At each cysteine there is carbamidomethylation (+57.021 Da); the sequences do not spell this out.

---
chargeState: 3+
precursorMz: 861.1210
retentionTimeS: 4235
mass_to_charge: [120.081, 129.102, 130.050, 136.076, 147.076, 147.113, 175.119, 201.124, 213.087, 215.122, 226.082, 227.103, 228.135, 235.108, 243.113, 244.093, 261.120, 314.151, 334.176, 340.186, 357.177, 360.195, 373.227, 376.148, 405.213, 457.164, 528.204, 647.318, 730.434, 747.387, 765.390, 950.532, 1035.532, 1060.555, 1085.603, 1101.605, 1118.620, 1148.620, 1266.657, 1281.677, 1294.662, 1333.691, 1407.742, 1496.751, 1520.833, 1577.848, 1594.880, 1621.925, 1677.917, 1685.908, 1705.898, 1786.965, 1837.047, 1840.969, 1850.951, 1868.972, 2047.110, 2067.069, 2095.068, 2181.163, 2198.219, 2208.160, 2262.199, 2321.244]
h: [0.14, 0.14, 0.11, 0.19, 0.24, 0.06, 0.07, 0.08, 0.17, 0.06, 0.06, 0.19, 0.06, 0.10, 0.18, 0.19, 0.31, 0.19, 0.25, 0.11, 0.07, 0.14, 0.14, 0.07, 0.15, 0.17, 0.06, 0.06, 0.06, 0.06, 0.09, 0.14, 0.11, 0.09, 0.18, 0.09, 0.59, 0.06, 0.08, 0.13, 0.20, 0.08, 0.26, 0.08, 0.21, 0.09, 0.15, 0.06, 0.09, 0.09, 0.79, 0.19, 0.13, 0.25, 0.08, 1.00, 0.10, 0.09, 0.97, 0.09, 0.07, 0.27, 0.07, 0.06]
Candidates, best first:
1. KLMPFIESNPHLLGQYPEILNQ | 99%
Mods: none
Calculated monoisotopic mass: 2580.3410 Da
Bond coverage: 13 of 21
Observed mass: 2580.341 Da
Specificity: one end was not made by the enzyme
Residues whose order the peaks leave open: K1-M3, P4-I6, E7-N9, P10-H11, P17-E18
Peak labels:
- b16, 1868.972
- b18, 2095.068
- b15, 1705.898
- y2, 261.120
- b19, 2208.160
- b12, 1407.742
- a16, 1840.969
- y1, 147.076
- b13, 1520.833
- b11, 1294.662
- PE internal, 227.103
- y2-NH3, 244.093
- Imm-Y, 136.076
- b3, 373.227
- Imm-F, 120.081
- y1-NH3, 130.050
- PEI internal, 340.186
- b9, 1060.555
- b14, 1577.848
- a18, 2067.069
- a15, 1677.917
- b16-H2O, 1850.951
- y3-NH3, 357.177
- b20, 2321.244
- LN internal, 228.135
- b6, 730.434

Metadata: Proteins were proteolysed with trypsin. Data were collected on Orbitrap Exploris 480.